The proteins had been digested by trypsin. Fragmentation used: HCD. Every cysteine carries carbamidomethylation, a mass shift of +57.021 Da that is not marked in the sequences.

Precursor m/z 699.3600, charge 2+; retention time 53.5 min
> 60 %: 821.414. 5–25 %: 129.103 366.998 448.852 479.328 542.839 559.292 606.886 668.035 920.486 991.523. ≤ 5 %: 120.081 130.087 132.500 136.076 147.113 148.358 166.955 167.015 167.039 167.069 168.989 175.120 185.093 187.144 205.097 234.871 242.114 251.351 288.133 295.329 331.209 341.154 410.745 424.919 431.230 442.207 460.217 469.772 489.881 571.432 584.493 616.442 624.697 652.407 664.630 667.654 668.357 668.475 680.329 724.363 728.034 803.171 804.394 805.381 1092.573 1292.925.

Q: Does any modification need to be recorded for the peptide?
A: Yes, list deamidation on Q10.

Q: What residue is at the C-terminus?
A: Arginine [R].

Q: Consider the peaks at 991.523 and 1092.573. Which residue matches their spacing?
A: They sit 101.050 apart, and that matches threonine (T) (residue mass 101.048).

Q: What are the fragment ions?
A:
| m/z | ion |
|---|---|
| 821.414 | y7 |
| 920.486 | y8 |
| 991.523 | y9 |
| 559.292 | b6-18 |
| 1092.573 | y10 |
| 120.081 | imm(F) |
| 804.394 | y7-17 |
| 288.133 | b3-18 |
| 724.363 | y6 |
| 136.076 | imm(Y) |
| 460.217 | b5-18 |
| 175.120 | y1 |
| 331.209 | y3 |
| 205.097 | b2 |

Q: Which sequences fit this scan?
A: FGTTAVPTYQ(deam)VGR
Confidence: 99%
Could also be: nothing close